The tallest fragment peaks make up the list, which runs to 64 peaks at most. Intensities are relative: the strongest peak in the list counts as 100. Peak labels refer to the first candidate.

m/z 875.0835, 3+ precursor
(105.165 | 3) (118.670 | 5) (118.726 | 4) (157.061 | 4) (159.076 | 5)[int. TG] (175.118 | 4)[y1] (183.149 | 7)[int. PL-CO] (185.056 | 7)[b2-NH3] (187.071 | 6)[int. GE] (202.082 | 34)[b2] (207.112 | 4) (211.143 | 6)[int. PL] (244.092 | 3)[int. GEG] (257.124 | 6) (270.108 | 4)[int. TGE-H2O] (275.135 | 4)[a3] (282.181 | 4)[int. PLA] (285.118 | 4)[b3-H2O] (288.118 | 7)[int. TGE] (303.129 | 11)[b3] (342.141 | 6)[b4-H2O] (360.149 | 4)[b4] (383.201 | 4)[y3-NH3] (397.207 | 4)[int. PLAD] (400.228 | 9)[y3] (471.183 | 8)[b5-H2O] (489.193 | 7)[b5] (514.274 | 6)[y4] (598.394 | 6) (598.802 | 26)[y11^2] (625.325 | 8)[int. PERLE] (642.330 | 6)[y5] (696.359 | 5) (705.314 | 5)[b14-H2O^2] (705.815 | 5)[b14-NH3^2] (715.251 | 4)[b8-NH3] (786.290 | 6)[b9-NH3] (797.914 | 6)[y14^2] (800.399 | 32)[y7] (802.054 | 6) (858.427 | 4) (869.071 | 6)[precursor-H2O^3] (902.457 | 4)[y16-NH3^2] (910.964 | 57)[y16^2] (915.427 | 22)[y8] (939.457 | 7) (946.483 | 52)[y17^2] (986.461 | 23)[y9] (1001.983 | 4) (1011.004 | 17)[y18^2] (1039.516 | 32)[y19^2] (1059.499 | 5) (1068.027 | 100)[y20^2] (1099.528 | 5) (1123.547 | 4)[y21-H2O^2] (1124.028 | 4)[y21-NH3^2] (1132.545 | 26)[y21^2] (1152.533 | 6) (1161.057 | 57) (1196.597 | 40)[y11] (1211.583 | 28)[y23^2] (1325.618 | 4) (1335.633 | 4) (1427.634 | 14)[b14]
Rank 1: SNTGEGGEAPERLEPLADGTQNPQR
Conf.: very high
Modifications: none | Theoretical neutral mass: 2622.2270 Da | Matched intensity: 83% | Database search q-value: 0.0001 | Residues whose order the peaks leave open: S1-N2, P10-E11, R12-E14, P15-L16, G19-T20, P23-Q24

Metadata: The sample derives from Marchantia polymorpha. Experimental condition: run type: fraction series; material: thallus with rhizoids; pooled conditions: Tak-1, Tak-2, Mpfer-1, Mpmri-1; extract: strong cation exchange fractionation; fraction: SCX fraction 6. Proteins were cut into peptides with trypsin. Spectra from Q Exactive Plus, fragmentation method HCD.